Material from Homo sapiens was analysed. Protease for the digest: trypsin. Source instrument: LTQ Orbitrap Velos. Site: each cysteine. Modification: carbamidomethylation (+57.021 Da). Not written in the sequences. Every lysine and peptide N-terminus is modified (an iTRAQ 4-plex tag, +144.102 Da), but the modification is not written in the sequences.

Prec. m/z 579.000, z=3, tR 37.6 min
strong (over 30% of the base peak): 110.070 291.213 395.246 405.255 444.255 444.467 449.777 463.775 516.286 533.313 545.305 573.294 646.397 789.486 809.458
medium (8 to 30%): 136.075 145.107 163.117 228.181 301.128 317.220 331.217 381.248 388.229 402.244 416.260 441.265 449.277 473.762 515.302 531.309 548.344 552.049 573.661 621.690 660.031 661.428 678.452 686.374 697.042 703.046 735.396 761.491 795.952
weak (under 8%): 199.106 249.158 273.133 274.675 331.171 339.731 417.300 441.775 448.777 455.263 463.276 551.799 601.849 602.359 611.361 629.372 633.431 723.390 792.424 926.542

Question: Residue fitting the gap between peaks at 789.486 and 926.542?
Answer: The difference is 137.056, which corresponds to histidine (H), residue mass 137.059.

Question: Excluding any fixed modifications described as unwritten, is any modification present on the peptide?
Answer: No modification to report.

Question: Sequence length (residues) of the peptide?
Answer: Residues: 10.

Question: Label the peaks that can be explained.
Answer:
H immonium 110.070
Y immonium 136.075
cleaved tag 145.107
internal HY-CO 273.133
b(2)^2 274.675
y(1) 291.213
internal HY 301.128
b(3)^2 331.217
y(2)-NH3 388.229
b(4)^2 395.246
y(2) 405.255
b(1) 417.300
b(5)-NH3^2 455.263
b(5)^2 463.775
y(6)^2 473.762
y(3)-H2O 515.302
y(3)-NH3 516.286
y(3) 533.313
b(6)^2 545.305
b(2) 548.344
b(7)^2 601.849
b(7)^2 iso1 602.359
y(4)-NH3 629.372
a(3) 633.431
y(4) 646.397
b(3) 661.428
a(4) 761.491
b(4) 789.486
y(5) 809.458
b(5) 926.542

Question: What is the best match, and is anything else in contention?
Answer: KMLQHYLQNK (very likely, 90%)